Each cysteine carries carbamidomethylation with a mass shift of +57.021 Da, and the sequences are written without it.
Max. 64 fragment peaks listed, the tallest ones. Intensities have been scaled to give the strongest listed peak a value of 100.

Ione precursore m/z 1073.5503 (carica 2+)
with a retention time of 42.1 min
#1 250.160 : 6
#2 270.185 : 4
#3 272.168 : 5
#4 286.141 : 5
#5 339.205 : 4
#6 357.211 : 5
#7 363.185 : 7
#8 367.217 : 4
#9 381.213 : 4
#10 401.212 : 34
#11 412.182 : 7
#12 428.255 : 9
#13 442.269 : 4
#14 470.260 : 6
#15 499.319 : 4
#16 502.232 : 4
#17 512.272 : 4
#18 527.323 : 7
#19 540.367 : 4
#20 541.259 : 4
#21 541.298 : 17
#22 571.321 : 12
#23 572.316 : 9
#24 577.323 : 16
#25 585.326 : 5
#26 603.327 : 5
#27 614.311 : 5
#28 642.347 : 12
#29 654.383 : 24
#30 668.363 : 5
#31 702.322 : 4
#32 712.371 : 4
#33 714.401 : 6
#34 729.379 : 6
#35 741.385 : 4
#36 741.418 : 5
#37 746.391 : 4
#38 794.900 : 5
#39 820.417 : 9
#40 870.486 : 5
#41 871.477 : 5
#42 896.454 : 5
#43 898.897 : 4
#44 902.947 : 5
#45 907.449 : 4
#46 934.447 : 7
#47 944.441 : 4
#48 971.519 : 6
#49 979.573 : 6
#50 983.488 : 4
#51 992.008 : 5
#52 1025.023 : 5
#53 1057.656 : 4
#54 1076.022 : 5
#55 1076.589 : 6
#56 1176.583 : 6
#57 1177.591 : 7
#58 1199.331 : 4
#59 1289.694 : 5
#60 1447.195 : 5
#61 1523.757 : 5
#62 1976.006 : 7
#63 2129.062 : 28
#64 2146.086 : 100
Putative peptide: VASVGLDSQIELNGWTISEK, 0.99
Monoisotopic mass: 2145.0954 Da
Precursor mass error: -4.3 ppm
Share of listed intensity explained: 18%
Bonds covered: 11 of 19
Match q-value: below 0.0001
Measured neutral mass: 2145.086 Da
Fragment matches:
y3	363.185
y5	577.323
y7	820.417
y8	934.447
y10	1176.583
y11	1289.694
y18	1976.006
b4	357.211
b6	527.323
b7	642.347
b8	729.379
b4-H2O	339.205
y10 M+1	1177.591
Probable second peptide in the scan: LVADAAISFTDNCVVGIEPR/2 at m/z 1074.04, with y3 401.212, b5 470.260, b6 541.298, y5 571.321, b7 654.383, b8 741.418

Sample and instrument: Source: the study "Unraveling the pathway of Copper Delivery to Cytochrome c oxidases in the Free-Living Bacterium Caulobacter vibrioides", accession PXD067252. Taxon: Caulobacter vibrioides NA1000. Experimental condition: strain: NA1000; material: whole cells. The protease here was trypsin. Acquisition instrument: timsTOF Pro.